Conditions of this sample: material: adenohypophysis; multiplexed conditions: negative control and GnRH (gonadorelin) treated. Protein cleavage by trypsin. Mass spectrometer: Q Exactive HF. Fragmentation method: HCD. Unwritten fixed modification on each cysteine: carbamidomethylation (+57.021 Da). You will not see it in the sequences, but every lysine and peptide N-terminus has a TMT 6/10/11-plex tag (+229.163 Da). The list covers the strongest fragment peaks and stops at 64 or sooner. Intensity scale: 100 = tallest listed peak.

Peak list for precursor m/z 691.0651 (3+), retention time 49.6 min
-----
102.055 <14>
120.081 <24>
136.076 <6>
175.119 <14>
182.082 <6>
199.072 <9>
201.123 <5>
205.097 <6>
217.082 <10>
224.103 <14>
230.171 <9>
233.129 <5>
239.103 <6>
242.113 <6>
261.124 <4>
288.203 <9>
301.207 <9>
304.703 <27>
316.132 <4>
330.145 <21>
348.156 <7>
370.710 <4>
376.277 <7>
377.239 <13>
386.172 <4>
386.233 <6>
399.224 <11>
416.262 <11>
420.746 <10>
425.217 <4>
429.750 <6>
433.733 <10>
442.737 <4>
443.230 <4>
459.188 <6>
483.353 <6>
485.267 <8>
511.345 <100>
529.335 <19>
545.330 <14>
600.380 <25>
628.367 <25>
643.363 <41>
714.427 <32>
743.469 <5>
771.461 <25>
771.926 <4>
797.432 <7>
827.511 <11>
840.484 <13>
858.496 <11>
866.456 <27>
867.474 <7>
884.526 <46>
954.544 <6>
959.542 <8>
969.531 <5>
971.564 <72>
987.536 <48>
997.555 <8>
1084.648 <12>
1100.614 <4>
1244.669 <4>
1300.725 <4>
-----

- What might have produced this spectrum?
  APLPYSEISGLNALQLR [99%]

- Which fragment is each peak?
  102.06 is imm E, 136.08 is imm Y, 175.12 is y(1), 199.07 is internal-SE-18, 201.12 is internal-IS, 217.08 is internal-SE, 230.17 is whole tag, 233.13 is internal-PY-28, 261.12 is internal-PY, 288.20 is y(2), 301.21 is b(1), 330.15 is internal-PYS-18, 348.16 is internal-PYS, 416.26 is y(3), 483.35 is a(3), 511.35 is b(3), 600.38 is y(5), 714.43 is y(6), 743.47 is a(5), 771.46 is b(5), 827.51 is y(7), 840.48 is b(6)-18, 858.50 is b(6), 884.53 is y(8), 954.54 is y(9)-17, 959.54 is a(7), 969.53 is b(7)-18, 971.56 is y(9), 987.54 is b(7), 1084.65 is y(10), 1100.61 is b(8), 1244.67 is b(10), 1300.73 is y(12)

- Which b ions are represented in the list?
  b1, b3, b5, b6, b7, b8 and b10.

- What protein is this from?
  GPI-anchor transamidase component PIGS (Pigs, Q5XI31), residues 44 to 60.

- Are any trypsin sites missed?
  No.

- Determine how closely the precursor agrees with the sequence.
  Calc. m/z 691.0632, error +2.8 ppm.